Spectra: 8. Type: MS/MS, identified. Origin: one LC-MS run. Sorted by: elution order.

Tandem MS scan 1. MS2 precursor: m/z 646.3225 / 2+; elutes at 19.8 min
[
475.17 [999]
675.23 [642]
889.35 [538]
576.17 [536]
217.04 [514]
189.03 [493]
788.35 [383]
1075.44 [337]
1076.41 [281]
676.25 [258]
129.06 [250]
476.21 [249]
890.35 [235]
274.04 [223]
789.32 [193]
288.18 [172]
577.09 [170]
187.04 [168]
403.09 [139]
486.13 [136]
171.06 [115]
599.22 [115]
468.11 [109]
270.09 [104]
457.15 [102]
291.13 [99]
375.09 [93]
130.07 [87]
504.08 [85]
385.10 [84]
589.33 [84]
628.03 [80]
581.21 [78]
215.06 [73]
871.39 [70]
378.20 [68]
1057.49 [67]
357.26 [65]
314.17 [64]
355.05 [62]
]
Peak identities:
m/z 475.17: y5
m/z 675.23: y7
m/z 889.35: y9
m/z 576.17: y6
m/z 217.04: b2
m/z 189.03: a2
m/z 788.35: y8
m/z 1075.44: y11
m/z 1076.41: y11 iso1
m/z 676.25: y7 iso1
m/z 129.06: y1-H2O
m/z 476.21: y5 iso1
m/z 890.35: y9 iso1
m/z 274.04: b3
m/z 789.32: y8 iso1
m/z 577.09: y6 iso1
m/z 187.04: y2-NH3
m/z 403.09: b4
m/z 486.13: b5-H2O
m/z 599.22: b6-H2O
m/z 457.15: y5-H2O
m/z 291.13: y3
m/z 375.09: a4
m/z 504.08: b5
m/z 385.10: b4-H2O
m/z 871.39: y9-H2O
m/z 378.20: y4
m/z 1057.49: y11-H2O
Matches:
1) SEGETIVTPSSGK (almost certain, 99%)

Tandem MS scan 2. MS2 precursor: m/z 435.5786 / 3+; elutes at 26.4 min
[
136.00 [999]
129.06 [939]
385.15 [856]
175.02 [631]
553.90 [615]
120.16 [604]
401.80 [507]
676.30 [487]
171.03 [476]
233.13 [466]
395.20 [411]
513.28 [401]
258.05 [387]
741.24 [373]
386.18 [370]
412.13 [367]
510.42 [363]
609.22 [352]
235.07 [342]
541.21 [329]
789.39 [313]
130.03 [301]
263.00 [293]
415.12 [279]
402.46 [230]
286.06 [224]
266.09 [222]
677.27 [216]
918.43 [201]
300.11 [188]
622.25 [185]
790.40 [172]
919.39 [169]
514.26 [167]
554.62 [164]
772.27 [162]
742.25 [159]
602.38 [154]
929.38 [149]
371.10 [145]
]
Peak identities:
m/z 136.00: imm Y
m/z 385.15: y3
m/z 175.02: y1
m/z 553.90: y9++
m/z 401.80: y10+++
m/z 676.30: y5
m/z 171.03: a2
m/z 395.20: y6++
m/z 513.28: y4
m/z 258.05: a3
m/z 510.42: y8++
m/z 789.39: y6
m/z 286.06: b3
m/z 677.27: y5 iso1
m/z 918.43: y7
m/z 790.40: y6 iso1
m/z 514.26: y4 iso1
m/z 602.38: y10++
Matches:
1) TPSTELYKPLR (almost certain, 99%)

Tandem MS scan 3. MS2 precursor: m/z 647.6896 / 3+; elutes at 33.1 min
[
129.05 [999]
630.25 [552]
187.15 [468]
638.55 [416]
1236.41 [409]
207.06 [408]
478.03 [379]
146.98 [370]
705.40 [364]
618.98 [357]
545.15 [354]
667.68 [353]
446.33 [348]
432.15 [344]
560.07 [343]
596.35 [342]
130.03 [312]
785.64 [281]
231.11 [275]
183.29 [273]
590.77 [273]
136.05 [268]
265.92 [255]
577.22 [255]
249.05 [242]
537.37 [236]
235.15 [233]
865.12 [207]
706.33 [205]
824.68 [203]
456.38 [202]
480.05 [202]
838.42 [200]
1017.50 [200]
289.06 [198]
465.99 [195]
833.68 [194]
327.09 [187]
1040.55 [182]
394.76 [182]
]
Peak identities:
m/z 129.05: y1-H2O
m/z 1236.41: y11
m/z 478.03: b4
m/z 146.98: y1
m/z 705.40: b6
m/z 618.98: y11++
m/z 183.29: b3++
m/z 265.92: b2
m/z 577.22: b5 or b10++
m/z 249.05: b2-NH3
m/z 706.33: b6 iso1
m/z 838.42: y15++
m/z 289.06: b5++
m/z 1040.55: y9
m/z 394.76: y7++
Matches:
1) HQVIVQPVDHLQEATVK (almost certain, 99%)

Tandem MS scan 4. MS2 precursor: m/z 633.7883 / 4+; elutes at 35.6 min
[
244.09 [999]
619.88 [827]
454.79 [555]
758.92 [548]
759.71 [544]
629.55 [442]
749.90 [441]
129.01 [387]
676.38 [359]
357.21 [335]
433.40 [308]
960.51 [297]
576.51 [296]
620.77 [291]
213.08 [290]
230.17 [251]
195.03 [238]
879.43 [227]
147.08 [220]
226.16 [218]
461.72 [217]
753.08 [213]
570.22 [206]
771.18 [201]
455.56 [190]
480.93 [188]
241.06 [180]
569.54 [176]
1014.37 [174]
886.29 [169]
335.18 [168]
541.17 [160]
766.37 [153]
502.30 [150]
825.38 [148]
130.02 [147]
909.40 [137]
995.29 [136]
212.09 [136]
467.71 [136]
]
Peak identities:
m/z 244.09: b4++ or y4++
m/z 629.55: prec-H2O++++
m/z 129.01: y1-H2O
m/z 357.21: b3
m/z 433.40: b7++
m/z 576.51: y10++
m/z 230.17: y2-H2O
m/z 147.08: y1
m/z 753.08: y13++
m/z 1014.37: y9
m/z 886.29: y15++
m/z 502.30: y13+++
m/z 825.38: y14-H2O++
m/z 909.40: y8-H2O
Matches:
1) EVKELYCYFCCHSNVEVHTTK (highly likely, 90%)

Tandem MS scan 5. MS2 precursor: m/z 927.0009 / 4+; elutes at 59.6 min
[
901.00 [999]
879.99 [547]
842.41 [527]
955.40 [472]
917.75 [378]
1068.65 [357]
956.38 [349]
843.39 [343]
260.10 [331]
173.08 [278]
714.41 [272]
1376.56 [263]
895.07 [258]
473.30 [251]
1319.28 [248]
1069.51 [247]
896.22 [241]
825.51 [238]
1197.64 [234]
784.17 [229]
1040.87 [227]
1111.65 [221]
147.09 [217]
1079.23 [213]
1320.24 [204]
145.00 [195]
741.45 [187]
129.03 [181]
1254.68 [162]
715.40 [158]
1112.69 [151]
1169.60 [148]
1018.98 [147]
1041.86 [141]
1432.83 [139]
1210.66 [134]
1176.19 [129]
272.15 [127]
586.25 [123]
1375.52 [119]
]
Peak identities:
m/z 879.99: b27+++
m/z 842.41: y7
m/z 955.40: b29+++ or y8
m/z 917.75: b28+++ or y26+++
m/z 1068.65: y9
m/z 843.39: y7 iso1
m/z 260.10: y2
m/z 173.08: b2
m/z 714.41: y6
m/z 1376.56: y26++
m/z 473.30: y4
m/z 1319.28: b27++
m/z 1069.51: y9 iso1
m/z 825.51: b17++ or y7-NH3
m/z 1197.64: y10
m/z 784.17: b24+++
m/z 1040.87: b31+++
m/z 147.09: y1
m/z 1079.23: y20++
m/z 145.00: a2
m/z 741.45: a8 or b23+++
m/z 129.03: y1-H2O
m/z 1254.68: b26++
m/z 715.40: y6 iso1
m/z 272.15: b3
m/z 586.25: y5
Matches:
1) TAVSNKPAQGIGKKPATVGNGEDESAELIQQINVLK (highly likely, 90%)

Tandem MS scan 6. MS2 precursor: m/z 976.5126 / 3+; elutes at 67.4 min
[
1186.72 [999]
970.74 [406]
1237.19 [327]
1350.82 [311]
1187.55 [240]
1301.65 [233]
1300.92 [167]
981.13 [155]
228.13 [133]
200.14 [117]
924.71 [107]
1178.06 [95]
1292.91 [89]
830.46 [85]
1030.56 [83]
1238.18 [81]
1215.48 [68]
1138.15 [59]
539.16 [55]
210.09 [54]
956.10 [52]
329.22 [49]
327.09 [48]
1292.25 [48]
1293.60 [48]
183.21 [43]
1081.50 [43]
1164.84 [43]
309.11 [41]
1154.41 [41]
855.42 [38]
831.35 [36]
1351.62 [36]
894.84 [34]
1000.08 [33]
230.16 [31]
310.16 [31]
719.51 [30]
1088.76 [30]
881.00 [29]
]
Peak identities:
m/z 1186.72: y22++
m/z 970.74: prec-H2O+++
m/z 1237.19: y23++
m/z 1350.82: y25++
m/z 1301.65: y24++
m/z 981.13: y18++
m/z 228.13: b2
m/z 200.14: a2
m/z 924.71: y17++
m/z 1178.06: y22-NH3++ or y22-H2O++
m/z 830.46: y15++
m/z 1030.56: y19++
m/z 1138.15: y21++
m/z 539.16: b5-NH3
m/z 210.09: b2-H2O
m/z 327.09: b3
m/z 1292.25: y24-H2O++
m/z 309.11: b3-H2O
m/z 881.00: y16++
Matches:
1) QVVQTPNTVLSTPFRTPSQSSEGITPR (highly likely, 90%)

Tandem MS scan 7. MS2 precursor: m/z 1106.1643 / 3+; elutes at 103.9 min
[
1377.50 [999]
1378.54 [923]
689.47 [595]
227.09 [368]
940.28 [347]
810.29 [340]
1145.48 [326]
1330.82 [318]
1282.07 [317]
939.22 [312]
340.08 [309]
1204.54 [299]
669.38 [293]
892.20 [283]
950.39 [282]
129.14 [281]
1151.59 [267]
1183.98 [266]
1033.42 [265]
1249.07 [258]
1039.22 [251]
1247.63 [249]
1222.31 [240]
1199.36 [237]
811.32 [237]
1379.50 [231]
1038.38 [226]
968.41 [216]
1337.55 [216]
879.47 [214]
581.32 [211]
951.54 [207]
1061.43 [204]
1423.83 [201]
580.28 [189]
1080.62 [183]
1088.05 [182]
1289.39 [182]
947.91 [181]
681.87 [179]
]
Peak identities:
m/z 1377.50: y12
m/z 1378.54: y12 iso1
m/z 689.47: y12++
m/z 810.29: y7
m/z 939.22: y8
m/z 669.38: b7
m/z 950.39: b10
m/z 129.14: y1-H2O
m/z 1151.59: y10
m/z 1183.98: y21++
m/z 1038.38: y9
m/z 879.47: b9
m/z 581.32: b6-NH3
m/z 951.54: b10 iso1
m/z 580.28: b6-H2O
Matches:
1) [Gln->pyro-Glu]-QSVDGKAPLASGEEEDDEVPELVENFDEASK (highly likely, 90%)

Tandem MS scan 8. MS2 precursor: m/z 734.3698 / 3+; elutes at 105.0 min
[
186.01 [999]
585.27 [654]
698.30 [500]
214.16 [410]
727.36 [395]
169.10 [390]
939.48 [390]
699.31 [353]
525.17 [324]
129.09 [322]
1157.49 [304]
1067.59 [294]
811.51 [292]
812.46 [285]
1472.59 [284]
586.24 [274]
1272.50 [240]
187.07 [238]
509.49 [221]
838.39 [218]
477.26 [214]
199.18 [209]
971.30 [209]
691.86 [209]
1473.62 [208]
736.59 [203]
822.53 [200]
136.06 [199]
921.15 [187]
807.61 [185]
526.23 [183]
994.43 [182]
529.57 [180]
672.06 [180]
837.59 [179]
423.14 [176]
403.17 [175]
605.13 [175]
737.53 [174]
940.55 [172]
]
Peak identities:
m/z 186.01: a2
m/z 214.16: b2
m/z 727.36: y6
m/z 129.09: y1-H2O
m/z 1157.49: y10
m/z 1472.59: y13
m/z 1272.50: y11
m/z 477.26: y4
m/z 971.30: y8
m/z 1473.62: y13 iso1
m/z 736.59: y13++
m/z 994.43: y18++
m/z 529.57: y14+++
m/z 403.17: y3-NH3
Matches:
1) NVSMIALSIDSVEDHLGWSK (highly likely, 90%)

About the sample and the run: organism=Xenopus laevis. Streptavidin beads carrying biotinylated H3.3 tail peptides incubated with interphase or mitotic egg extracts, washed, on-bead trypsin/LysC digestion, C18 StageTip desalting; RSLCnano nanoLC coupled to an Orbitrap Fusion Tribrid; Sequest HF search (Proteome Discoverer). Recorded for this sample: material: egg extract; extract: biotinylated H3.3 N-terminal tail peptide pull-down, streptavidin beads. The digest was prepared with trypsin. The spectra were recorded with HCD fragmentation. Fragments were measured at unit resolution, so match them within 0.5 m/z.